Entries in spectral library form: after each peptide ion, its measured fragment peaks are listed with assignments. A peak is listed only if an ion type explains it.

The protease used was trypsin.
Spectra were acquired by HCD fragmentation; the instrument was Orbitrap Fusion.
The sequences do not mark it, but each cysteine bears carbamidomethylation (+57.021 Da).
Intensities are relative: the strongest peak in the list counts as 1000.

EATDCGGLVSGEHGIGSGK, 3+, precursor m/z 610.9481
'147.11': 177 (y1), '173.09': 482 (a2),
'183.08': 299 (b2-H2O), '201.09': 277 (b2),
'204.13': 251 (y2), '217.08': 237 (int(TD)),
'228.13': 192 (int(GGL)), '275.08': 189 (int(CGG)),
'284.12': 253 (b3-H2O), '348.19': 266 (y4),
'399.15': 213 (b4-H2O), '464.73': 516 (y10(2+)),
'514.26': 379 (y11(2+)), '518.29': 260 (y6),
'570.80': 155 (y12(2+)), '599.31': 261 (y13(2+)),
'627.82': 704 (y14(2+)), '655.35': 241 (y7),
'707.84': 429 (y15(2+)), '765.35': 269 (y16(2+)),
'815.88': 172 (y17(2+)), '841.41': 338 (y9),
'928.45': 1000 (y10), '1027.51': 398 (y11)
Conf.: 99%